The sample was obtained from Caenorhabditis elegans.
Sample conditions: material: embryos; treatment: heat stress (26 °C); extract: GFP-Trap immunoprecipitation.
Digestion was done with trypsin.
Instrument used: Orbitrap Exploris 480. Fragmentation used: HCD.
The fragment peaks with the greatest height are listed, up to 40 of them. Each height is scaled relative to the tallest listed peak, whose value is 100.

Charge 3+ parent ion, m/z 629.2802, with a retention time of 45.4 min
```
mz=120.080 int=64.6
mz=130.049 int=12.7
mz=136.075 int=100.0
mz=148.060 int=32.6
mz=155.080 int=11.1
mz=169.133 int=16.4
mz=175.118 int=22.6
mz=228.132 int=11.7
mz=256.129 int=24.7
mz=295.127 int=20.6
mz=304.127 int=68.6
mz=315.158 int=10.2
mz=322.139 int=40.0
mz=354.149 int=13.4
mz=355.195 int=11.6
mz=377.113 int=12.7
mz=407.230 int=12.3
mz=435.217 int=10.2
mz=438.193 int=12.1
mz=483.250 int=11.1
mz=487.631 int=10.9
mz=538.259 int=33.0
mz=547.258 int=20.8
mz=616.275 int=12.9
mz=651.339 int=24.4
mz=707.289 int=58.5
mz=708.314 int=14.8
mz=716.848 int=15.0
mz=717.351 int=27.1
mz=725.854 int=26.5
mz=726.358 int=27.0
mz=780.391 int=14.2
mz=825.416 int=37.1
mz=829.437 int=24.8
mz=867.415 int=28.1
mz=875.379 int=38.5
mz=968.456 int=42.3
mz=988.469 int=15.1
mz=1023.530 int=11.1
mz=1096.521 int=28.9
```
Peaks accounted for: imm. F 120.080 | y1-H2O 130.049 | y1 148.060 | y2 295.127 | b5(2+) 354.149 | internal NDM[Oxidation] 377.113 | b7(2+) 438.193 | b4 547.258 | b5 707.289 | b7 875.379 | b8 988.469
Call: DRFQC[Carbamidomethyl]PAINDM[Oxidation]INFE
Confidence in the match: 90%
Molecular formula: C80H120N22O27S2 | Precursor error: +2.8 ppm | Cleavages seen: 6 of 14 | Source protein: Tyramine beta-hydroxylase (tbh-1, Q9XTQ6) | Neutral mass: 1884.819 Da | Order not shown by the fragments: D1-Q4, P6-A7, N9-N13